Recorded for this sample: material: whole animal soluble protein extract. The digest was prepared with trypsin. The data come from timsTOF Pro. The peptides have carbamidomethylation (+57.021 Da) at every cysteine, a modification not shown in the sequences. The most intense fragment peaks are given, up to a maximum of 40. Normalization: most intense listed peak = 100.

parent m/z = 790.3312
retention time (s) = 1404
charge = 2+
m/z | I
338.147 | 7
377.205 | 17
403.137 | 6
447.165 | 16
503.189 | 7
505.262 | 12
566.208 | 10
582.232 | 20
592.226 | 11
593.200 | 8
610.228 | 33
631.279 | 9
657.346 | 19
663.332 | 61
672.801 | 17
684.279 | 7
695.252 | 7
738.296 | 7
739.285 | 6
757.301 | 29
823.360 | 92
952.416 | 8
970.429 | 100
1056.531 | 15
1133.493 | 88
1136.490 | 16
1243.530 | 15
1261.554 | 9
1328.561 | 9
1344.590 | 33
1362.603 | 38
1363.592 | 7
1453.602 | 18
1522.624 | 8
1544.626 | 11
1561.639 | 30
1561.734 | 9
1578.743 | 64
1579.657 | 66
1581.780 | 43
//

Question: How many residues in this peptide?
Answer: Length: 13 residues.

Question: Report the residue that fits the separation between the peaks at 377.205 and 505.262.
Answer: The peaks are 128.057 apart, matching glutamine (Q) with residue mass 128.059.

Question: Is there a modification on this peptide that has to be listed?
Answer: No, none to report.

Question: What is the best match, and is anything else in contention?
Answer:
#1 GCTQYFCGTQTEK, confident

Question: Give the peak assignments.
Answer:
mz,ion
377.205,y3
505.262,y4
663.332,y6
823.360,y7
970.429,y8
1133.493,y9
1261.554,y10
631.279,y10++
1362.603,y11
1522.624,y12
447.165,b4
610.228,b5
757.301,b6
952.416,y8-H2O
1243.530,y10-H2O
1344.590,y11-H2O
672.801,y11-H2O++
593.200,b5-NH3
739.285,b6-H2O
582.232,a5
1579.657,precursor